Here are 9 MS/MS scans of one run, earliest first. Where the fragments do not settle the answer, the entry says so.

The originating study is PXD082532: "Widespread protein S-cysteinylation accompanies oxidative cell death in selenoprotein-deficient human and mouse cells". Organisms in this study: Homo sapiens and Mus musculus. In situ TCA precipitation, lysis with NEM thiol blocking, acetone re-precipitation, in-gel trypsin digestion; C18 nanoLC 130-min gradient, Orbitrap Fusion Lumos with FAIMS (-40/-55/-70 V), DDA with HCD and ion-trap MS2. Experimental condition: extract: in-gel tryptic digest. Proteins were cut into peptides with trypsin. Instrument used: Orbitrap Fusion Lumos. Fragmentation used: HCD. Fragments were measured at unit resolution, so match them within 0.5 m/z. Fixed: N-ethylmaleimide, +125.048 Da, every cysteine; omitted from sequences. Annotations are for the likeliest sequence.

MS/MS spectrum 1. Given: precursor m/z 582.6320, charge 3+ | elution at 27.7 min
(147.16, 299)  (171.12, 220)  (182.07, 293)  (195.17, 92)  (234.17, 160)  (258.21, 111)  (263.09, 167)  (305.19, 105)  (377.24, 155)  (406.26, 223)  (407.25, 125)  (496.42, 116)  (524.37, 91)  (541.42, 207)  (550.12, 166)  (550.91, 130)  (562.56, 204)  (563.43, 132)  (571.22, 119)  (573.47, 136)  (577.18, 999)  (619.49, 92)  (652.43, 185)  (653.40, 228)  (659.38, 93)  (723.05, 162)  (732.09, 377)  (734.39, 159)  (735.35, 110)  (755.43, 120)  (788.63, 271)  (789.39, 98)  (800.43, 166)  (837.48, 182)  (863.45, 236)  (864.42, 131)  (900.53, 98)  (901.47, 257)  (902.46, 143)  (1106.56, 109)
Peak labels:
y1 147.16
y3 377.24
y5 619.49
y6 734.39
y7 863.45
y8++ 496.42
y9 1106.56
y12++ 732.09
y13++ 788.63
b1 171.12
b4 541.42
b6 755.43
b13++ 800.43
y2-H2O 258.21
y12-H2O++ 723.05
b4-NH3 524.37
y7 isotope 864.42
Suggested sequence: (+42.01)-KIEQVDKEDEITEK - highly likely
Mods: acetylation on the N-terminus
Molecular formula: C74H124N18O30
Monoisotopic mass: 1744.8731 Da
Intensity explained: 40%
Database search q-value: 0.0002
Residues the ladder does not order: E3-Q4, E10-I11, T12-E13

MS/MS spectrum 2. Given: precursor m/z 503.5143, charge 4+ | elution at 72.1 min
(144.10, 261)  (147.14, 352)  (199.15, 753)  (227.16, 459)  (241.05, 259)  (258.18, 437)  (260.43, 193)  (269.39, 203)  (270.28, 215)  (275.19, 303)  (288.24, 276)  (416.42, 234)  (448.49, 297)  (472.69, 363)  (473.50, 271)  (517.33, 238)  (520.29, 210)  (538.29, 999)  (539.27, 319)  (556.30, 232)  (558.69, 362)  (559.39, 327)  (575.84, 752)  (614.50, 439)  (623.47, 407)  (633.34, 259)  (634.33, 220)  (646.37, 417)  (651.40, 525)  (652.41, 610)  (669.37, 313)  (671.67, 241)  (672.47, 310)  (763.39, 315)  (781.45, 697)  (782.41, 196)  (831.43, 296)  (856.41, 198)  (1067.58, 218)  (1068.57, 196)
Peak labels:
y1 147.14
y2 275.19
y4 517.33
y5 646.37
y7 831.43
y7++ 416.42
y8++ 472.69
y10++ 558.69
y11++ 623.47
y12++ 671.67
y15+++ 575.84
b4 556.30
b5 669.37
b9 1067.58
y2-NH3 258.18
b5-H2O 651.40
a1 144.10
b7++ or y12+++ 448.49
b4-H2O or y14+++ 538.29
Suggested sequence: (+42.01)-EDLRLPEGDLGKEIEQK - more likely than not

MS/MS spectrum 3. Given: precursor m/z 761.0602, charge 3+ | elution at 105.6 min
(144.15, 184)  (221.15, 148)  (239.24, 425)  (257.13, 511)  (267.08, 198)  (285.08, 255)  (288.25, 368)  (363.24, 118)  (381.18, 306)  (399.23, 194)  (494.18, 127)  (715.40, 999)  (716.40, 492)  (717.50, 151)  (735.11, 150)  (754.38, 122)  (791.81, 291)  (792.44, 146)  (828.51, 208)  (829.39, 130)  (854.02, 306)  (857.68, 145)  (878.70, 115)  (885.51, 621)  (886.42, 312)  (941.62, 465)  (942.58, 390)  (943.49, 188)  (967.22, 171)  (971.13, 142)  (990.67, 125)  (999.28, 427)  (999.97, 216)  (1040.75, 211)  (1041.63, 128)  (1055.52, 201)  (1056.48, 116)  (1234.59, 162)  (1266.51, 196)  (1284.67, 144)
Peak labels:
y2 288.25
y6 715.40
y7 828.51
y8 941.62
y9 1040.75
y11 1234.59
y13++ 735.11
y14++ 791.81
y16++ 885.51
y19++ 999.28
y20++ 1055.52
b2 285.08
b4 399.23
b2-H2O 267.08
b4-H2O 381.18
a1 144.15
a2 257.13
y6 isotope 716.40
y7 isotope 829.39
y9 isotope 1041.63
Suggested sequence: (+42.01)-ELGGLGMLSM(+15.99)GHVLIPQSDLR - about even; or (+42.01)-ELGGLGM(+15.99)LSMGHVLIPQSDLR - less likely
The peaks do not settle the modification site.

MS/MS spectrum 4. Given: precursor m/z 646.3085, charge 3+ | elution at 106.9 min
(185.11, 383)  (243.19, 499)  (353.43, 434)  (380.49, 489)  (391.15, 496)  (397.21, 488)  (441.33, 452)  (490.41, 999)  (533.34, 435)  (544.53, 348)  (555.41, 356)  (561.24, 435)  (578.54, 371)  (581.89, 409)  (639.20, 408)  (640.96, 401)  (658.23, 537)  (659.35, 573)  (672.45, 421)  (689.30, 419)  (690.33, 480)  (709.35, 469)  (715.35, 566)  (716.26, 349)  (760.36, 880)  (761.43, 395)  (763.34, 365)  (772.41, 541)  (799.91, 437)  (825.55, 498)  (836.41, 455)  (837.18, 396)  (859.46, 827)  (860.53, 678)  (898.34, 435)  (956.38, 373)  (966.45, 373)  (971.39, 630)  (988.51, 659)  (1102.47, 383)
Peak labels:
y5 658.23
y6 772.41
y7 859.46
y8 988.51
b4 391.15
b8 836.41
b6 or y4 561.24
Suggested sequence: N(+0.98)GM(+15.99)AVAQFLESNPWVEK - highly likely
Mods: deamidation on N1 and oxidation on M3
Molecular formula: C86H129N21O28S
Monoisotopic mass: 1935.9037 Da
Intensity explained: 20%
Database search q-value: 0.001
Residues the ladder does not order: N1-A4, V5-F8, P13-K17

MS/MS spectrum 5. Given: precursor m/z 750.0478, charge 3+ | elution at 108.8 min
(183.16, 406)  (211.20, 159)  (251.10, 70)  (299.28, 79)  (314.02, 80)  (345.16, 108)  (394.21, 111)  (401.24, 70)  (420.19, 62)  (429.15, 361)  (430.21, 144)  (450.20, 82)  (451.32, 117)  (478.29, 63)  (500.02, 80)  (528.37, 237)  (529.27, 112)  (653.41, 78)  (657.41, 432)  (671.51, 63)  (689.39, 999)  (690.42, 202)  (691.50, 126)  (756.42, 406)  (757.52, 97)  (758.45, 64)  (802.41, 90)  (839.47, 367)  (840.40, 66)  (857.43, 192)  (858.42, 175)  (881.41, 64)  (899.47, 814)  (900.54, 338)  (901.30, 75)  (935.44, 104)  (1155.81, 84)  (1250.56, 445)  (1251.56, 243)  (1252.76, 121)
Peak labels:
y4 478.29
y6 689.39
y6++ 345.16
y7 802.41
y8 899.47
y8++ 450.20
y9++ 500.02
b6 657.41
b7 756.42
b8 857.43
b8++ 429.15
b11 1250.56
y8-H2O 881.41
b8-H2O 839.47
y6 isotope 690.42
b7 isotope 757.52
b8-H2O isotope 840.40
y8 isotope 900.54
b11 isotope 1251.56
Suggested sequence: GLHVVEVTYDDVPIPNSPFK + a sodium ion in place of a proton (+21.982 Da) (site open) - about even

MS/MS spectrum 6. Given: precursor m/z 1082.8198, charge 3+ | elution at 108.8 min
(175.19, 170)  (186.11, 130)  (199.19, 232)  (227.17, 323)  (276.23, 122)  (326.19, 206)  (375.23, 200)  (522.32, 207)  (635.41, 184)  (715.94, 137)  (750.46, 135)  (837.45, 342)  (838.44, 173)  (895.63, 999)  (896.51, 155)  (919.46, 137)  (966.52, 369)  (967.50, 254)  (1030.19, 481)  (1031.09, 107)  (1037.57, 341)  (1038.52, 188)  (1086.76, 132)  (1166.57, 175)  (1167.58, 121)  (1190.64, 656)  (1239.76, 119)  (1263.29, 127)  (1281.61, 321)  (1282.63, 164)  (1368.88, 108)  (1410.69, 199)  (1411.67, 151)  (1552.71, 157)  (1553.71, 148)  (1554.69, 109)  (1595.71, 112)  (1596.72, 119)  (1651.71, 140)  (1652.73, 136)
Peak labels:
y1 175.19
y3 375.23
y4 522.32
y5 635.41
y6 750.46
y7 837.45
y8 966.52
y9 1037.57
y10 1166.57
y11 1281.61
y12 1410.69
y14 1595.71
b2 227.17
b3 326.19
b7 919.46
b12 1552.71
b13 1651.71
a2 199.19
y7 isotope 838.44
y8 isotope 967.50
y9 isotope 1038.52
y10 isotope 1167.58
y11 isotope 1282.63
y12 isotope 1411.67
b12 isotope 1553.71
y14 isotope 1596.72
b13 isotope 1652.73
Suggested sequence: (+42.01)-ALVLDCHYPEDEVGQEDEAESDIFSIR - more likely than not

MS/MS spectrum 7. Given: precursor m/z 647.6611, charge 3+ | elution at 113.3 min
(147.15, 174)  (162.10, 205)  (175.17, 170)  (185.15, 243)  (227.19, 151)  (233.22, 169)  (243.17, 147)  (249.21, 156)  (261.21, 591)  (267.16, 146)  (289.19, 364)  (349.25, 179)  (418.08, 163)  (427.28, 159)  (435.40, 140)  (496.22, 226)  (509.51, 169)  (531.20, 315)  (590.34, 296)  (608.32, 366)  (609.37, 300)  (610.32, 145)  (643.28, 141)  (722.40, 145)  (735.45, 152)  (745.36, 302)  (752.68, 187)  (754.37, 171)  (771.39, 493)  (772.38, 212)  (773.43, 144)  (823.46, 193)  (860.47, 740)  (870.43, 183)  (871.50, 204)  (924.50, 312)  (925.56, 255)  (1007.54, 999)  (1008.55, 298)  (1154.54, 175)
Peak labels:
y1 147.15
y3 349.25
y3++ 175.17
y4 496.22
y5 609.37
y6 722.40
y7 823.46
y8 924.50
b2 267.16
b5 608.32
b6 771.39
b7 870.43
b8++ 509.51
b5-H2O 590.34
b6 isotope 772.38
Suggested sequence: (+42.01)-SHLLDYVM(+15.99)TTLLFSDK - highly likely
Mods: acetylation on the N-terminus and oxidation on M8
Molecular formula: C88H137N19O28S
Monoisotopic mass: 1939.9601 Da
Intensity explained: 35%
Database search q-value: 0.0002
Residues the ladder does not order: S1-H2, L3-D5, S14-D15

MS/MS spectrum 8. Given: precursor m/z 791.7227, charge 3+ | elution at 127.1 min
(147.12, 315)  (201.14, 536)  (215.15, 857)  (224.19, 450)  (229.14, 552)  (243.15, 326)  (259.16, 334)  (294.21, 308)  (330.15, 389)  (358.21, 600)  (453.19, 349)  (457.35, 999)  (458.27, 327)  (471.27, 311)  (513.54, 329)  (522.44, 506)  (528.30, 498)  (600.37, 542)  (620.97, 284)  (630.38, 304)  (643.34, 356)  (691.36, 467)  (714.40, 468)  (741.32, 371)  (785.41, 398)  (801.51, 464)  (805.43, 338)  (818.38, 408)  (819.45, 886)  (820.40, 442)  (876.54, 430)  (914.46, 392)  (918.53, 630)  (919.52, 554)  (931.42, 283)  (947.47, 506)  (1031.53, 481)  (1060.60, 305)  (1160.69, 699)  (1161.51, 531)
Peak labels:
y1 147.12
y2 294.21
y3 457.35
y3++ 229.14
y4 528.30
y5 691.36
y6 819.45
y7 918.53
y8 1031.53
y9 1160.69
y10++ 630.38
b2 243.15
b3 358.21
b4 471.27
b6 714.40
b7 785.41
b8 914.46
a2 215.15
a3 330.15
y3 isotope 458.27
y6 isotope 820.40
y9 isotope 1161.51
Suggested sequence: (+42.01)-TVDLQDAEEAVELVQYAYFK - more likely than not

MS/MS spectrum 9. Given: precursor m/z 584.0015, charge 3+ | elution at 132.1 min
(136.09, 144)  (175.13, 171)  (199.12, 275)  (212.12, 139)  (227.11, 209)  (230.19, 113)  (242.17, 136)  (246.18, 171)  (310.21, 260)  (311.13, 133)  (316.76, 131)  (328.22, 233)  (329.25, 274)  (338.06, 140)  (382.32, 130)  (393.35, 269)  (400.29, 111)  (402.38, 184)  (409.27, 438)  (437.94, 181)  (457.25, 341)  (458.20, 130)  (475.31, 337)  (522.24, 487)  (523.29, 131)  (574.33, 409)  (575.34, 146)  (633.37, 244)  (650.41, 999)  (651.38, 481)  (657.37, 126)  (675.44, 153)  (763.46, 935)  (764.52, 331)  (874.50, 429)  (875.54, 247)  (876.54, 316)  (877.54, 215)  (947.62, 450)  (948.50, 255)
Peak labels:
y1 175.13
y2 246.18
y3 409.27
y4 522.24
y5 650.41
y6 763.46
y6++ 382.32
y7 876.54
y8 947.62
b2 227.11
b3 328.22
b4 475.31
b5 574.33
b6 675.44
b7++ 402.38
b8 874.50
b8++ 437.94
y5-NH3 633.37
b3-H2O 310.21
b4-H2O 457.25
b6-H2O 657.37
b7-H2O++ 393.35
a2 199.12
imm Y 136.09
b4-H2O isotope 458.20
y4 isotope 523.29
b5 isotope 575.34
y5 isotope 651.38
y6 isotope 764.52
b8 isotope 875.54
y7 isotope 877.54
y8 isotope 948.50
Suggested sequence: (+42.01)-LATFVTQALIQLYAR - highly likely
Mods: acetylation on the N-terminus
Molecular formula: C82H132N20O22
Monoisotopic mass: 1748.9825 Da
Intensity explained: 89%
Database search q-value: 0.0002
Residues the ladder does not order: L1-A2